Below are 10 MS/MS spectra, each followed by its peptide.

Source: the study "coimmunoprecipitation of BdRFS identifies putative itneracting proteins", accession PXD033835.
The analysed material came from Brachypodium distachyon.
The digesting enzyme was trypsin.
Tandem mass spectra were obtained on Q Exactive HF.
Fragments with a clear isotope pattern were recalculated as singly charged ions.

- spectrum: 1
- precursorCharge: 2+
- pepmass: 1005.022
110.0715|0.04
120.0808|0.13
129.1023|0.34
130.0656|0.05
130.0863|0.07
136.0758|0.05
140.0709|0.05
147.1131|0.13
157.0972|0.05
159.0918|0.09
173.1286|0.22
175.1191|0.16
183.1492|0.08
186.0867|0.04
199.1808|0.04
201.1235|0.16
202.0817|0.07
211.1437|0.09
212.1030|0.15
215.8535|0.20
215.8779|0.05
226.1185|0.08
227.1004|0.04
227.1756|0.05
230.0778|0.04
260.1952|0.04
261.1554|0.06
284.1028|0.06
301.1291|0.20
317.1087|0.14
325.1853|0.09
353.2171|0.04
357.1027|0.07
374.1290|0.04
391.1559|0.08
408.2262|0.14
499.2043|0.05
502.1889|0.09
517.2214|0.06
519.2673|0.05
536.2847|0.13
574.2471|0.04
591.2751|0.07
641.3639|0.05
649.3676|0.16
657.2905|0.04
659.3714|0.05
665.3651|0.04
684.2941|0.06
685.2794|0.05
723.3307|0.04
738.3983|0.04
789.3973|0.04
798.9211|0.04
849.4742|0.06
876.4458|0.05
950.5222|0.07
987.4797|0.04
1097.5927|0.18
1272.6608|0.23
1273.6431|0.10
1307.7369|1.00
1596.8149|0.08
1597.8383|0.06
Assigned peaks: 120.0808 imm. F | 129.1023 y1-H2O | 130.0863 y1-NH3 | 147.1131 y1 | 173.1286 a2 | 183.1492 internal PI-CO | 186.0867 internal GQ | 201.1235 b2 | 202.0817 internal SN | 211.1437 internal PI | 226.1185 internal QP | 230.0778 internal ND | 261.1554 y2 | 317.1087 internal SND | 374.1290 internal SNDG | 408.2262 y3 | 517.2214 b5 | 536.2847 y4 | 574.2471 b6 | 649.3676 y5 | 684.2941 b7-H2O | 685.2794 b7-NH3 | 738.3983 y13-NH3^2+ | 849.4742 y7 | 950.5222 y8 | 1097.5927 y9 | 1307.7369 y11
Peptide: TVSNDGQPIFTTVLQFNK (0.99)
Calculated monoisotopic mass: 2008.0266 Da
Protein match: Puromycin-sensitive aminopeptidase (LOC100838708, A0A0Q3F8V4)
Protein positions: 614-631
Organism: Brachypodium distachyon
Precursor neutral mass: 2008.029 Da
Stretches of unproven order: T1-V2, S3-D5, P8-I9, T12-V13

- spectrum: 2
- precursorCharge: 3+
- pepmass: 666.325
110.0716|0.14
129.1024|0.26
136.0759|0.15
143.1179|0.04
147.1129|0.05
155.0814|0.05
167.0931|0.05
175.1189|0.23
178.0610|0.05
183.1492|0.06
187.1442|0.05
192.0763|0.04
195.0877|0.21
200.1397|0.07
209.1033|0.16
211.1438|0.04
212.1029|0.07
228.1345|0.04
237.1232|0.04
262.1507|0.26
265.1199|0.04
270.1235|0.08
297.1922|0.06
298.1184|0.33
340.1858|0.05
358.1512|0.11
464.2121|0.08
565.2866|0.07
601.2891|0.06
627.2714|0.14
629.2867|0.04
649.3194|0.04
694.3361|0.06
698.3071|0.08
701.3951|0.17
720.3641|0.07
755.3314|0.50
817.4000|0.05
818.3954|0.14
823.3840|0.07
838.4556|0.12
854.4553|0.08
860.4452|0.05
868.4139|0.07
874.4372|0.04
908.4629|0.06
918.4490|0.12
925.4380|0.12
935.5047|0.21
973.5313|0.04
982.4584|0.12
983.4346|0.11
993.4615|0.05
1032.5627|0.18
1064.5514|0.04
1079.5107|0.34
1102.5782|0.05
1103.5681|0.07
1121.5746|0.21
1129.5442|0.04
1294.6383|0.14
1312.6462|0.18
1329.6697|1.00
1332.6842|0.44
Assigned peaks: 110.0716 imm. H | 136.0759 imm. Y | 175.1189 y1 | 200.1397 b2 | 212.1029 internal PGG | 228.1345 internal GGL | 262.1507 y2 | 464.2121 y4 | 627.2714 y5 | 698.3071 y6 | 755.3314 y7 | 854.4553 b8-CH4SO | 868.4139 y8 | 918.4490 b8 | 925.4380 y9 | 982.4584 y10 | 1079.5107 y11 | 1129.5442 b11
Peptide: AKHYLSM(ox)APGGLGAYSDSR (0.99)
Calculated monoisotopic mass: 1995.9473 Da
Protein match: Alanine aminotransferase 2 (BRADI_1g59220v3, A0A2K2DSF5)
Protein positions: 89-107
Organism: Brachypodium distachyon
Precursor neutral mass: 1995.953 Da
Stretches of unproven order: A1-K2, H3-A8, S16-D17

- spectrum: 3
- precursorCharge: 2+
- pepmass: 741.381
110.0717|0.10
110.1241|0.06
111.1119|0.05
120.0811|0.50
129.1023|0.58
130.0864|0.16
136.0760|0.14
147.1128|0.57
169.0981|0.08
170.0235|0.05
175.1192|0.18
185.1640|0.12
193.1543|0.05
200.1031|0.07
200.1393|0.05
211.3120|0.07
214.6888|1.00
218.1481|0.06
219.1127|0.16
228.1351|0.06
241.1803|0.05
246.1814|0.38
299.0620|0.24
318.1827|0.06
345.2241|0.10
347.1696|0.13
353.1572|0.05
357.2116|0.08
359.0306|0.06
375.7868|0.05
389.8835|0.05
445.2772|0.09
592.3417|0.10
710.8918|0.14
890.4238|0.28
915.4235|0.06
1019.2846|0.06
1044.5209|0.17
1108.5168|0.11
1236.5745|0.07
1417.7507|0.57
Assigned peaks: 120.0811 imm. F | 129.1023 y1-H2O | 130.0864 y1-NH3 | 147.1128 y1 | 246.1814 y2 | 318.1827 internal VFA | 347.1696 internal FAQ | 357.2116 y3-NH3 | 445.2772 y4 | 592.3417 y5 | 890.4238 b8 | 1044.5209 b10-CH4SO | 1108.5168 b10 | 1236.5745 b11
Peptide: M(ox)REGGPFVFAQVK (0.90)
Calculated monoisotopic mass: 1480.7497 Da
Protein match: Urease accessory protein G (LOC100845792, I1HGD4)
Protein positions: 251-263
Organism: Brachypodium distachyon
Precursor neutral mass: 1480.747 Da
Stretches of unproven order: M1-V8

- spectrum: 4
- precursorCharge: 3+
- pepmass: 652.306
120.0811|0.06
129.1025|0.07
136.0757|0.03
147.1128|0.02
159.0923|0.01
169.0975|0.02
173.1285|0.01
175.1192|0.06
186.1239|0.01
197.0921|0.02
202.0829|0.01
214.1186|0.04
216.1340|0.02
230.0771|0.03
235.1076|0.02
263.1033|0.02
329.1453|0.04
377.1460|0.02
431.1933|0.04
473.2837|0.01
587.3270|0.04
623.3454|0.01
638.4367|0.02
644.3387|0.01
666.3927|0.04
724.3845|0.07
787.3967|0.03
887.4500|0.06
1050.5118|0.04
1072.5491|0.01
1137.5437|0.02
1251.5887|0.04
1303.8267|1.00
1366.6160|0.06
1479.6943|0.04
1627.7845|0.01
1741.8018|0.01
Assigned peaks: 120.0811 imm. F | 136.0757 imm. Y | 175.1192 y1 | 186.1239 a2 | 197.0921 b2-NH3 | 214.1186 b2 | 329.1453 b3 | 377.1460 internal NDF | 473.2837 y4 | 587.3270 y5 | 724.3845 y6 | 887.4500 y7 | 1050.5118 y8 | 1137.5437 y9 | 1251.5887 y10 | 1366.6160 y11 | 1479.6943 y12 | 1741.8018 y14
Peptide: VNDFLDNSYYHNNLAR (0.99)
Calculated monoisotopic mass: 1953.8969 Da
Protein match: Peroxidase (LOC100844881, I1HMS9)
Protein positions: 263-278
Organism: Brachypodium distachyon
Precursor neutral mass: 1953.896 Da
Stretches of unproven order: V1-N2, N13-A15

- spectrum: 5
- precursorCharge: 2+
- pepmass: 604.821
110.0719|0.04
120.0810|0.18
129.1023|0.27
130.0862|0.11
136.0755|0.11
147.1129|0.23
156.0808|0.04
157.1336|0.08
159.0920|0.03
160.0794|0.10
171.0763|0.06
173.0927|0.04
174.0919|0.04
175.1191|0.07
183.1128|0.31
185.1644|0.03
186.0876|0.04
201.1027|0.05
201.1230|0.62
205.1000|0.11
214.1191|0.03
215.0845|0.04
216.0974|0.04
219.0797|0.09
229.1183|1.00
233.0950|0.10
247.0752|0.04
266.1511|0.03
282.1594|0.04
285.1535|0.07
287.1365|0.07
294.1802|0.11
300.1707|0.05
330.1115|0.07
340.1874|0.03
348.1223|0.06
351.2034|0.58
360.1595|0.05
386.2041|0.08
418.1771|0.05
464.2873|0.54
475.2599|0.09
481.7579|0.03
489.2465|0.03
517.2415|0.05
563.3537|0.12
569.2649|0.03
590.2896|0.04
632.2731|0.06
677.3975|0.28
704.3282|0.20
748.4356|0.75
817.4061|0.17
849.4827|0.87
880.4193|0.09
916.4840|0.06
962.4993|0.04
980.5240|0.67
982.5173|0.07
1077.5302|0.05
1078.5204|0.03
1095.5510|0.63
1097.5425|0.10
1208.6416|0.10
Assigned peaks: 120.0810 imm. F | 129.1023 y1-H2O | 130.0862 y1-NH3 | 147.1129 y1 | 173.0927 internal TA | 186.0876 internal AN | 201.1230 a2 | 205.1000 internal MT-CO | 214.1191 internal NV | 215.0845 internal MT-H2O | 219.0797 internal DM-CO | 229.1183 b2 | 233.0950 internal MT | 247.0752 internal DM | 285.1535 internal ANV | 287.1365 internal TAN | 294.1802 y2 | 330.1115 internal DMT-H2O | 348.1223 internal DMT | 351.2034 y3 | 360.1595 b3 | 386.2041 internal TANV | 418.1771 internal MTAN | 464.2873 y4 | 481.7579 y9-H2O^2+ | 563.3537 y5 | 677.3975 y6 | 748.4356 y7 | 849.4827 y8 | 980.5240 y9 | 1078.5204 y10-NH3 | 1095.5510 y10 | 1208.6416 p
Peptide: IDMTANVLGFK (0.99)
Calculated monoisotopic mass: 1207.6271 Da
Protein match: (S)-2-hydroxy-acid oxidase (LOC100835569, A0A0Q3LDI0)
Protein positions: 93-103
Organism: Brachypodium distachyon
Precursor neutral mass: 1207.627 Da
Stretches of unproven order: none

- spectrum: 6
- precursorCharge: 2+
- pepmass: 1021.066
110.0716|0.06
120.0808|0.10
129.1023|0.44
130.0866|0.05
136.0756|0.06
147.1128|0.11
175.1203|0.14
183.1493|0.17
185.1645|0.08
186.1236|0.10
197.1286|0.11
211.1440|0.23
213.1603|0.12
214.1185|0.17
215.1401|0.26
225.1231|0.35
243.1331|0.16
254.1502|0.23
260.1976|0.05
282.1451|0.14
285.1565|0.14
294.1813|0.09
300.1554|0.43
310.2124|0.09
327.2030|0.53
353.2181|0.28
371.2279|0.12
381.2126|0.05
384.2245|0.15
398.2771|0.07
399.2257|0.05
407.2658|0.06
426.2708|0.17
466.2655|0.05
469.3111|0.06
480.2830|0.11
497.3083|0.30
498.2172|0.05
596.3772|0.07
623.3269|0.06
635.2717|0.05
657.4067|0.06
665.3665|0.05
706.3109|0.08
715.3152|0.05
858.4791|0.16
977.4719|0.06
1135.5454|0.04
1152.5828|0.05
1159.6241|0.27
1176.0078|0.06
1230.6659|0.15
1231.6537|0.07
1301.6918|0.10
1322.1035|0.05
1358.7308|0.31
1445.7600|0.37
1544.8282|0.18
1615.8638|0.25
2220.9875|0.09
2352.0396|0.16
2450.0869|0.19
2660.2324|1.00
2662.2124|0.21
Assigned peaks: 110.0716 imm. H | 120.0808 imm. F | 129.1023 y1-H2O | 130.0866 y1-NH3 | 147.1128 y1 | 185.1645 a2 | 213.1603 b2 | 285.1565 internal NVA | 294.1813 y2 | 327.2030 b3 | 384.2245 internal VNVA | 398.2771 a4 | 407.2658 y3 | 426.2708 b4 | 469.3111 a5 | 480.2830 b5-NH3 | 497.3083 b5 | 596.3772 b6 | 657.4067 y5 | 858.4791 y7 | 1159.6241 y10 | 1230.6659 y11 | 1358.7308 y13 | 1445.7600 y14 | 1544.8282 y15 | 1615.8638 y16
Peptide: LVNVAVSGAAGMISNHLLFK (0.99)
Calculated monoisotopic mass: 2040.1190 Da
Protein match: malate dehydrogenase (NADP(+)) (LOC100837587, I1I014)
Protein positions: 97-116
Organism: Brachypodium distachyon
Precursor neutral mass: 2040.117 Da
Stretches of unproven order: L1-V2, G8-A9, G11-I13, S14-N15, H16-L17

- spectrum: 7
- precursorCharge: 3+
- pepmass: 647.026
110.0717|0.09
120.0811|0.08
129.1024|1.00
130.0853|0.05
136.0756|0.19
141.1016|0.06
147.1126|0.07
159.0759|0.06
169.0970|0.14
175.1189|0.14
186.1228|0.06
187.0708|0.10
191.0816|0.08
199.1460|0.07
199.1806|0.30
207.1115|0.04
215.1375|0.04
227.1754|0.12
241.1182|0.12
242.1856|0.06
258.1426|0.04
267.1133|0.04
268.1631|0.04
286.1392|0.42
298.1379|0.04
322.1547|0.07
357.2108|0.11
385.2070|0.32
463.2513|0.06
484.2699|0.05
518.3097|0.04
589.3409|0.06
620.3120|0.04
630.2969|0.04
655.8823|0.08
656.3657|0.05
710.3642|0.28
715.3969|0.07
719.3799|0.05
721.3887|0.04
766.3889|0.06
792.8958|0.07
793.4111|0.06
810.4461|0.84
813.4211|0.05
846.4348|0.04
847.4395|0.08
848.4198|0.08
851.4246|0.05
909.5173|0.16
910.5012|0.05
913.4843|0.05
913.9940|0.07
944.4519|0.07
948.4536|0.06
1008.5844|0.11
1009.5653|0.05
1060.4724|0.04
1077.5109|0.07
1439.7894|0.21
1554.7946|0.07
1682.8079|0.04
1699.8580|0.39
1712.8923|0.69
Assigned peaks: 129.1024 y1-H2O | 130.0853 y1-NH3 | 147.1126 y1 | 199.1806 a2 | 227.1754 b2 | 655.8823 y11^2+ | 813.4211 y14^2+ | 848.4198 y15-NH3^2+ | 913.4843 y16^2+ | 913.9940 y16^2+ iso1 | 1439.7894 y12 | 1554.7946 y13 | 1712.8923 y15
Peptide: ILSADEPVLRDNEALRK (0.90)
Calculated monoisotopic mass: 1938.0534 Da
Protein match: Fumarylacetoacetase (LOC100826040, I1HYC8)
Protein positions: 97-113
Organism: Brachypodium distachyon
Precursor neutral mass: 1938.056 Da
Stretches of unproven order: P7-R16

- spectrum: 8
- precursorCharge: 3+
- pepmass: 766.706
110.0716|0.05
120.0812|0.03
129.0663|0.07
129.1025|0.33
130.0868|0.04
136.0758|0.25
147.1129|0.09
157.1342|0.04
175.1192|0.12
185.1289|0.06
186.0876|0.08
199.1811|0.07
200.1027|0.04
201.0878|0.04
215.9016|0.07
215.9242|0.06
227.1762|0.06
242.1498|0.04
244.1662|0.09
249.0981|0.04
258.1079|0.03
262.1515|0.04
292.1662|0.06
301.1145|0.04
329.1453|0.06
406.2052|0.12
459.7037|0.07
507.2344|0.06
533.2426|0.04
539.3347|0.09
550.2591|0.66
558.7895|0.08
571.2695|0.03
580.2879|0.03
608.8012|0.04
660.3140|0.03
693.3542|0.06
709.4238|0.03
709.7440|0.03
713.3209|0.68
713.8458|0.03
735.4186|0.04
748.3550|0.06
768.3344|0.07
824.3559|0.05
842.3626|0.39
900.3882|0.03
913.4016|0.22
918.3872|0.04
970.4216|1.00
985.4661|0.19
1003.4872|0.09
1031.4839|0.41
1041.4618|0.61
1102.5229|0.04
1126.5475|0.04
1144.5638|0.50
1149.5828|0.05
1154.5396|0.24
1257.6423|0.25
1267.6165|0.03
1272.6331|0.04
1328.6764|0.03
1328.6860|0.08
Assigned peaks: 110.0716 imm. H | 129.0663 internal AG | 136.0758 imm. Y | 157.1342 internal LA-CO | 175.1192 y1 | 185.1289 internal LA | 199.1811 internal II-CO | 200.1027 internal AGA | 201.0878 internal AE | 227.1762 internal II | 242.1498 internal LAG | 258.1079 internal GAE | 262.1515 y2 | 292.1662 b2 | 329.1453 internal AGAE | 406.2052 y4 | 459.7037 b8^2+ | 507.2344 b9-H2O^2+ | 550.2591 y6 | 693.3542 b13^2+ | 713.3209 y7 | 824.3559 y8-H2O | 842.3626 y8 | 900.3882 b8-H2O | 913.4016 y9 | 918.3872 b8 | 970.4216 y10 | 1003.4872 a9 | 1031.4839 b9 | 1041.4618 y11 | 1126.5475 b10-H2O | 1144.5638 b10 | 1154.5396 y12 | 1257.6423 b11 | 1267.6165 y13 | 1328.6860 b12
Peptide: YKSEGHDTIILAGAEYGSGSSR (0.98)
Calculated monoisotopic mass: 2297.0924 Da
Protein match: Aconitate hydratase (LOC100838918, A0A0Q3F6L1)
Protein positions: 851-872
Organism: Brachypodium distachyon
Precursor neutral mass: 2297.096 Da
Stretches of unproven order: Y1-K2, S3-T8, G17-S18, G19-S20

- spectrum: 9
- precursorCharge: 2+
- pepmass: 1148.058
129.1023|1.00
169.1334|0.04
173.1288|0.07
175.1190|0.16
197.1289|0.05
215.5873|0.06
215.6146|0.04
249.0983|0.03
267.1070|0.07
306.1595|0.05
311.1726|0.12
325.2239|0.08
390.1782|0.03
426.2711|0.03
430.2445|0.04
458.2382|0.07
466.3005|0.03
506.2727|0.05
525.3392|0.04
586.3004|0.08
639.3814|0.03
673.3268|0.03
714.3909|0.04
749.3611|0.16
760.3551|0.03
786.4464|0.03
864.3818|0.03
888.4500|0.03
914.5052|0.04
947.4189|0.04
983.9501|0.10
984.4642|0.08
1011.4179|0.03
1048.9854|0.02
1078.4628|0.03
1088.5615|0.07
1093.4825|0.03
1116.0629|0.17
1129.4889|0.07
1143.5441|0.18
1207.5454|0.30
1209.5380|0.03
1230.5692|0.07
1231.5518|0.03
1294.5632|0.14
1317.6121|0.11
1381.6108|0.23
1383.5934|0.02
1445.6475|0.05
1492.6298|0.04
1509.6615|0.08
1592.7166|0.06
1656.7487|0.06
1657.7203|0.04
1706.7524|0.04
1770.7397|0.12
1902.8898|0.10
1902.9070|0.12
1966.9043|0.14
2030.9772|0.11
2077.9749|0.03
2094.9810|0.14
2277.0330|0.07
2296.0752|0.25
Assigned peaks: 173.1288 a2 | 175.1190 y1 | 306.1595 y2 | 311.1726 internal PVN | 325.2239 internal KPV | 390.1782 internal NFQ | 426.2711 b4 | 458.2382 internal PVNF | 506.2727 y4 | 525.3392 b5 | 586.3004 internal PVNFQ | 639.3814 b6 | 673.3268 internal PVNFQS | 749.3611 y6 | 786.4464 b7 | 864.3818 y7 | 914.5052 b8 | 947.4189 y8-CH4SO | 983.9501 y17^2+ | 1011.4179 y8 | 1088.5615 b10 | 1093.4825 y9-NH3 | 1116.0629 p-CH4SO^2+ | 1143.5441 y10-CH4SO | 1207.5454 y10 | 1230.5692 y11-CH4SO | 1294.5632 y11 | 1317.6121 y12-CH4SO | 1381.6108 y12 | 1492.6298 y13-NH3 | 1509.6615 y13 | 1656.7487 y14 | 1902.8898 y17-CH4SO | 1966.9043 y17 | 2077.9749 y18-NH3 | 2094.9810 y18
Peptide: SIKPVNFQSSPVM(ox)DNETVMR (0.99)
Calculated monoisotopic mass: 2294.1035 Da
Protein match: glutamate synthase (ferredoxin) (LOC100827937, I1GRK9)
Protein positions: 519-538
Organism: Brachypodium distachyon
Precursor neutral mass: 2294.101 Da
Stretches of unproven order: S1-I2, P11-V12, N15-E16, T17-V18

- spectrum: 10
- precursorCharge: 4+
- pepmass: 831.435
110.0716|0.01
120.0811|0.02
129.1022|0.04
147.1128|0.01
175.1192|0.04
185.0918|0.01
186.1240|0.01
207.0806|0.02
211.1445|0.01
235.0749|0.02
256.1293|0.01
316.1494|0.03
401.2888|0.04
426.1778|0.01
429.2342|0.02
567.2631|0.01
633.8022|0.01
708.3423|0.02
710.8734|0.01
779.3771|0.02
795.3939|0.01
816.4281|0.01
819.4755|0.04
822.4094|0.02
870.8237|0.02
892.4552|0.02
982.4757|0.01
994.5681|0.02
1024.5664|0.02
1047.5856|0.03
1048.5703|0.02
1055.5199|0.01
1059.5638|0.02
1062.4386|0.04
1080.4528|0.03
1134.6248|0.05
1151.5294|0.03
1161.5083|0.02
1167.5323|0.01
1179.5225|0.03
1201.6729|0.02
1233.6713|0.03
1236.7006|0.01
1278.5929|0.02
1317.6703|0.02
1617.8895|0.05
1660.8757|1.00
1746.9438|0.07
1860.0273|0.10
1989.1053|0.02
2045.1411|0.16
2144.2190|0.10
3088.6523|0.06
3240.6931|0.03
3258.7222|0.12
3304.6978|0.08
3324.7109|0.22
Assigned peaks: 110.0716 imm. H | 120.0811 imm. F | 175.1192 y1 | 207.0806 a2 | 235.0749 b2 | 401.2888 y3 | 426.1778 b8^2+ | 819.4755 y7 | 994.5681 y17^2+ | 1062.4386 b11-H2O | 1080.4528 b11 | 1151.5294 a12 | 1161.5083 b12-H2O | 1179.5225 b12 | 1236.7006 y23^2+ | 1278.5929 b13 | 1617.8895 y14 | 1746.9438 y15 | 1860.0273 y16 | 2045.1411 y18 | 2144.2190 y19 | 3088.6523 y29
Peptide: M(ox)SGGDHIHAGTVVGKLEGEREITLGFVDLLR (0.90)
Calculated monoisotopic mass: 3321.7140 Da
Precursor neutral mass: 3321.711 Da
Stretches of unproven order: M1-S2, G3-H8, A9-T11, G18-L24, G25-D28